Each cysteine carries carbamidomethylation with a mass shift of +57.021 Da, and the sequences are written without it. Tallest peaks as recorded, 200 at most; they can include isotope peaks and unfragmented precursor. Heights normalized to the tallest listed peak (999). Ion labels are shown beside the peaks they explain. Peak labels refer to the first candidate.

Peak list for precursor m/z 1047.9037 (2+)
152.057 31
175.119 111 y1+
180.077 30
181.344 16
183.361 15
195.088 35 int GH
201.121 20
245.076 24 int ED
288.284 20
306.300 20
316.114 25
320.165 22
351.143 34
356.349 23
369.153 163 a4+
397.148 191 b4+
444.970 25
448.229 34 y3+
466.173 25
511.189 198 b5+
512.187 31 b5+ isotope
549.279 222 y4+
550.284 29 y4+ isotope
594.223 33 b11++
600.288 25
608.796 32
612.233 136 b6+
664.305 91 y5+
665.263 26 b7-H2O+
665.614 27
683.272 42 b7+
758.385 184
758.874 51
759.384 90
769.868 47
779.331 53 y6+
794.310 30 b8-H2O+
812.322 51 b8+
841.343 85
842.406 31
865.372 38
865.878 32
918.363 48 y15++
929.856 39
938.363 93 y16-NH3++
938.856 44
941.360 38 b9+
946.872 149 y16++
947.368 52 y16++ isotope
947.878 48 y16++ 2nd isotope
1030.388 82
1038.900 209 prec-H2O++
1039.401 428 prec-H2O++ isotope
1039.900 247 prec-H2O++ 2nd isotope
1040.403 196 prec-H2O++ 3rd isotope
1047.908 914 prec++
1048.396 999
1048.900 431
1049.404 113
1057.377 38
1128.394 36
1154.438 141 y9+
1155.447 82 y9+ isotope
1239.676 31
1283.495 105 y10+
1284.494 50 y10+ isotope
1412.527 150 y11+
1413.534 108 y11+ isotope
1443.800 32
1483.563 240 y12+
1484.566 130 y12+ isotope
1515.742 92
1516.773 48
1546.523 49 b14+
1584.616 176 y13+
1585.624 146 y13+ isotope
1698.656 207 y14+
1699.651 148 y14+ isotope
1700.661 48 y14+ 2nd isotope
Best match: SDGHNTAEEDMEDDTSWR
Reliability: high, 99%
Other contenders: none close
Modifications: none | Theoretical neutral mass: 2093.7869 Da | Error: +2.9 ppm | Observed mass: 2093.793 Da

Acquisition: The sample analysed here came from Homo sapiens. Recorded for this sample: material: peripheral blood mononuclear cell nuclear extract; treatment: none (nuclear proteome); extract: nuclear extract, FASP digest; method: label-free, SAX fractionation; fraction: SAX pH 3. Fragmentation type: HCD.